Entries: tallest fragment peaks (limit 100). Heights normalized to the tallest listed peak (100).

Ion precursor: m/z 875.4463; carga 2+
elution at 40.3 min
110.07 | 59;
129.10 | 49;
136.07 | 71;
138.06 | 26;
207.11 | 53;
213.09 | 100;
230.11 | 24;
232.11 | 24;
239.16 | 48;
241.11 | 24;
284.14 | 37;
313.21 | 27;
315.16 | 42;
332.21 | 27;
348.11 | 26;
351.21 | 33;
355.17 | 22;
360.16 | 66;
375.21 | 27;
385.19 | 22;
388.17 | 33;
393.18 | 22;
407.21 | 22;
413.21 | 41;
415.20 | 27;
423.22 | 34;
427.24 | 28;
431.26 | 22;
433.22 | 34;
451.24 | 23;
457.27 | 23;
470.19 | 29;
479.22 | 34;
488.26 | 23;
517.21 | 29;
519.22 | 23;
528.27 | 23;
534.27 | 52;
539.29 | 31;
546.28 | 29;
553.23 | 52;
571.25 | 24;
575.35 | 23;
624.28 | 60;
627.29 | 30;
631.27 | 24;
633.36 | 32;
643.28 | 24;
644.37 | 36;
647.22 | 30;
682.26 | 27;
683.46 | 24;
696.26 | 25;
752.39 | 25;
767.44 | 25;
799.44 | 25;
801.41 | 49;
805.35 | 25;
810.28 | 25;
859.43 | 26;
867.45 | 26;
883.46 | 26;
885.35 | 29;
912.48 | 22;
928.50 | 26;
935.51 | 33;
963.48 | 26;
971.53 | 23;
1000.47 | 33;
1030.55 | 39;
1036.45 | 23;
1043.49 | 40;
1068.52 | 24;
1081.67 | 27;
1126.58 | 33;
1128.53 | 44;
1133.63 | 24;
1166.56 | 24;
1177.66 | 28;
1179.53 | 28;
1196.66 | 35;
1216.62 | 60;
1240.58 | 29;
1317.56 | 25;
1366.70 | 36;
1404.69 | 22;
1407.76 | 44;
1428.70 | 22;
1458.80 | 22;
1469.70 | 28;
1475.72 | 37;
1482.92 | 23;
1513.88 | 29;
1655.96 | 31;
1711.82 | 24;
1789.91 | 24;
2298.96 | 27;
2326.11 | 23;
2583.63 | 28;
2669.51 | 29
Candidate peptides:
- DPQETAKLFSVPDFVG, fairly high
Chemical formula: C80H120N18O26 | Calculated monoisotopic mass: 1748.8621 Da | Matched intensity: 18% | Bonds covered: 7 of 15 | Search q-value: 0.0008 | Protein: Major vault protein (MVP, Q14764) | Observed mass: 1748.878 Da | Stretches of unproven order: D1-P2, Q3-E4, A6-L8, S10-V11, P12-D13, F14-G16
Assignments: b2 = 213.09, b8-18^2 = 433.22, b4 = 470.19, y5 = 534.27, y10-17^2 = 546.28, b5-18 = 553.23, b5 = 571.25, b6-18 = 624.28, b7-18 = 752.39, y8 = 867.45, b8 = 883.46, b9 = 1030.55, b11 = 1216.62, b13 = 1428.70

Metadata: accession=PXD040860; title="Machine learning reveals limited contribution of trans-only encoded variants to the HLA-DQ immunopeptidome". The sample derives from Homo sapiens. Conditions of this sample: run type: fraction series; strain: IHW09063; material: HLA-homozygous B lymphoblastoid cells; medium: RPMI with 15% fetal bovine serum and sodium pyruvate; extract: HLA-DQ-bound peptides (SPVL3 antibody affinity eluate); fraction: RP-HPLC fraction 25. A protease was not used on the sample before the peptides were measured. For these measurements the instrument was TripleTOF 5600.